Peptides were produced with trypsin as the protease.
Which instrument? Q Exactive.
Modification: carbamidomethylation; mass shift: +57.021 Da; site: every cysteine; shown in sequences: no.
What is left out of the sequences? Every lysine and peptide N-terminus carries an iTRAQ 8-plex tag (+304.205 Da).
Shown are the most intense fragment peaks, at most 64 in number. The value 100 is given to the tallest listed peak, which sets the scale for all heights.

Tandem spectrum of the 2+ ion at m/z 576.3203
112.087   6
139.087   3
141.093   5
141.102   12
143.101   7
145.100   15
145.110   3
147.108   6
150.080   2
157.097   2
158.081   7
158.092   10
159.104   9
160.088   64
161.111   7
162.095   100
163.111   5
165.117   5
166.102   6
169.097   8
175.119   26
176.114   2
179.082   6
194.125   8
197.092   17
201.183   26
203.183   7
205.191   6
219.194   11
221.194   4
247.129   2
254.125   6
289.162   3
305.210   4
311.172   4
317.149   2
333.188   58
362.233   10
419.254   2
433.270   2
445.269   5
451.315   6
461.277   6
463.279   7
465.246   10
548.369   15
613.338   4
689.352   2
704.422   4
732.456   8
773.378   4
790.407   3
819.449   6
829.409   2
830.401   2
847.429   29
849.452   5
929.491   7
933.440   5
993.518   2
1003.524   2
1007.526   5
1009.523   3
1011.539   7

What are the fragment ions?
175.119	y1 +R
333.188	y3 +GT
689.352	y6 +LQD
790.407	y7 +T
362.233	b1 +G
463.279	b2 +T
704.422	b4 +LQ
819.449	b5 +D
158.092	y1-NH3
773.378	y7-NH3
445.269	b2-H2O
548.369	a3
112.087	Imm-R-NH3
305.210	cleaved tag

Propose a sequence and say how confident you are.
1. GTLQDGTR	98%

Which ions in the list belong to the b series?
b1, b2, b4 and b5.

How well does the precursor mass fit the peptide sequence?
The calculated m/z comes out at 576.3197, for an error of +1.0 ppm.

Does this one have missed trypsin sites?
None were missed.